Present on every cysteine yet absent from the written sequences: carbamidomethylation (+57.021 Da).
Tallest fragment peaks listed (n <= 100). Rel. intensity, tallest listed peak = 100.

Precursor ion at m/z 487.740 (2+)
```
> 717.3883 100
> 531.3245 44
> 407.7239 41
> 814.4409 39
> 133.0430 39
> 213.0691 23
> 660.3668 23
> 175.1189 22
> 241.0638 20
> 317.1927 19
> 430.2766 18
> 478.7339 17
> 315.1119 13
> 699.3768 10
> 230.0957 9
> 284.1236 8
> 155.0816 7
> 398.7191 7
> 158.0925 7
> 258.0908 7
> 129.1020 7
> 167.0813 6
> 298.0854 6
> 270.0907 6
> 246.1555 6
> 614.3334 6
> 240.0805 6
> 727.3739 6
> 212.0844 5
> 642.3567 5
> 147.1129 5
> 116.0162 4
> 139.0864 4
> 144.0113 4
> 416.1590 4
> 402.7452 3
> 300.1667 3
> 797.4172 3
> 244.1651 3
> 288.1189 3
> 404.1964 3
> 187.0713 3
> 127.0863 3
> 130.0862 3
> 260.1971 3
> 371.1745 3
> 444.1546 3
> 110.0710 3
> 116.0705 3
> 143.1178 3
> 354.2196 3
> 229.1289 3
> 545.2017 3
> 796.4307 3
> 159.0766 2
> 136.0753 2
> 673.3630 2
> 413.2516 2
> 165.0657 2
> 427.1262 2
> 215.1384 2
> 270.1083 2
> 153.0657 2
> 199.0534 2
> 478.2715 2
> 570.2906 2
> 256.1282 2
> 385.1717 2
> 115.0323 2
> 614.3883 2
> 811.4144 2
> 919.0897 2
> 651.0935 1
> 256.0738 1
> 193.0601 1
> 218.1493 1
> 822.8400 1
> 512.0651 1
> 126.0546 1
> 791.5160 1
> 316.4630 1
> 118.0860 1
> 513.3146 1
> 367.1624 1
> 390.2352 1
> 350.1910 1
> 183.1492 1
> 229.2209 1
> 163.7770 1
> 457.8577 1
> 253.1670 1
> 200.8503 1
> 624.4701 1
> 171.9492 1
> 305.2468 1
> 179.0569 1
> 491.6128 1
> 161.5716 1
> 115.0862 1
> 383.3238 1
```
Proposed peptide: CPGETLAAR (0.99)
Theoretical neutral mass: 973.4651 Da
Intensity explained: 72%
Bond coverage: 8 of 8
Protein match: Espin (ESPN, B1AK53)
Protein positions: 526-534
Peak labels:
  175.12 y(1)
  246.16 y(2)
  317.19 y(3)
  430.28 y(4)
  531.32 y(5)
  660.37 y(6)
  717.39 y(7)
  814.44 y(8)
  407.72 y(8)^2+
  258.09 b(2)
  315.11 b(3)
  444.15 b(4)
  545.20 b(5)
  158.09 y(1)-17
  229.13 y(2)-17
  300.17 y(3)-17
  413.25 y(4)-17
  513.31 y(5)-18
  642.36 y(6)-18
  699.38 y(7)-18
  350.19 y(7)-18^2+
  796.43 y(8)-18
  797.42 y(8)-17
  398.72 y(8)-18^2+
  240.08 b(2)-18
  133.04 a(1)
  230.10 a(2)
  416.16 a(4)
  478.73 precursor-18^2+
  127.09 int. PG-28
  155.08 int. PG
  159.08 int. GE-28
  187.07 int. GE
  215.14 int. TL
  270.11 int. GET-18
  284.12 int. PGE
  288.12 int. GET
  385.17 int. PGET

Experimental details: The sample derives from Homo sapiens. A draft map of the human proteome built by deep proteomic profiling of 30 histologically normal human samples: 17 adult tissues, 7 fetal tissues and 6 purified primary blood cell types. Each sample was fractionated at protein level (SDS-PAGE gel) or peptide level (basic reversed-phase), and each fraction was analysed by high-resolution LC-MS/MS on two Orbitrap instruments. The peptides come from proteins digested with trypsin. Fragmentation = HCD.